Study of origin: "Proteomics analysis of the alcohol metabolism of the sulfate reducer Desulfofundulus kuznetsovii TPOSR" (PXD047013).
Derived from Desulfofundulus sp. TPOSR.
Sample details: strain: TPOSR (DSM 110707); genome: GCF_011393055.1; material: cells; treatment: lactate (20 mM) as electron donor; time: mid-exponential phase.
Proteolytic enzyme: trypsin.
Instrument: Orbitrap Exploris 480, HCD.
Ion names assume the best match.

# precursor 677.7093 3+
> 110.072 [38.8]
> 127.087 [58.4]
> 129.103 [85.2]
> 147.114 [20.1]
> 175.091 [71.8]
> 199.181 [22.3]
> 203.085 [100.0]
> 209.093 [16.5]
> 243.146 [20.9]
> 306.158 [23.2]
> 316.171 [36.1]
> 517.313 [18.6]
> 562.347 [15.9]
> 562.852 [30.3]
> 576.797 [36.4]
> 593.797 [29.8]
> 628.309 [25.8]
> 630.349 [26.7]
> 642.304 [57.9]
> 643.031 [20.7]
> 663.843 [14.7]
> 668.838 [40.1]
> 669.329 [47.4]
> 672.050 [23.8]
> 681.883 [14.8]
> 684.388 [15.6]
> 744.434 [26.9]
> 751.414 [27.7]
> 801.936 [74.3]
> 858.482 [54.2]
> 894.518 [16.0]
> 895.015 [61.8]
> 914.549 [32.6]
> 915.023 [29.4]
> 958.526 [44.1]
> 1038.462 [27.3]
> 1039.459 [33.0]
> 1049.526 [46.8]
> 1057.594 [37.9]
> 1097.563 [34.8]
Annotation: 147.114 -> y1; 630.349 -> y5; 958.526 -> y8; 1057.594 -> y9; 751.414 -> y13++; 801.936 -> y14++; 858.482 -> y15++; 915.023 -> y16++; 203.085 -> b2; 316.171 -> b3; 129.103 -> y1-H2O; 175.091 -> a2
Suggested sequence: AMILTTETLVAEKPEKEK 0.90
Modifications: none
Elemental formula: C89H155N21O30S
Theoretical neutral mass: 2030.0969 Da
Precursor mass error: +4.5 ppm
Backbone bonds with an ion: 8 of 17
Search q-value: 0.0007
Neutral mass: 2030.106 Da
Cleavage: one end was not made by the enzyme
Order not fixed by the main ion series: A1-M2, T6-L9, A11-K13, P14-E17